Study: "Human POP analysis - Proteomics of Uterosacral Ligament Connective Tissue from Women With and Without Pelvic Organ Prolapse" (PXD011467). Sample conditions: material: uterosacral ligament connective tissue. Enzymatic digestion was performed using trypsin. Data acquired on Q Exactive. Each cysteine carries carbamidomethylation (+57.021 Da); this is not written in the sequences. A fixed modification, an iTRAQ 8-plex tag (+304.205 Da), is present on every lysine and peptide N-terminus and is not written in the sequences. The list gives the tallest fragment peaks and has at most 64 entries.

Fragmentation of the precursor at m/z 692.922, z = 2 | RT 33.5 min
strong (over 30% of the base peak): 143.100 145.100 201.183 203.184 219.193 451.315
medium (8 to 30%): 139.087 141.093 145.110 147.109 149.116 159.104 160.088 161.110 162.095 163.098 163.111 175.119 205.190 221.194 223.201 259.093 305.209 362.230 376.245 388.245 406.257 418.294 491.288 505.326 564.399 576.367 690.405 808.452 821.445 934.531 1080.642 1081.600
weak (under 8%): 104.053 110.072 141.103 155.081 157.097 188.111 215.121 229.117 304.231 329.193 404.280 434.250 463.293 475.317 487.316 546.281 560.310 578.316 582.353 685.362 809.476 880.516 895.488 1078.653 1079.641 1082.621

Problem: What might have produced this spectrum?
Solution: TVANMIK
Match confidence: 0.99

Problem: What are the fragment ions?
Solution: {"104.053": "imm. M", "305.209": "whole tag", "406.257": "b1", "451.315": "y1", "487.316": "b2-H2O", "505.326": "b2", "564.399": "y2", "576.367": "b3", "690.405": "b4", "809.476": "y4", "821.445": "b5", "880.516": "y5", "934.531": "b6"}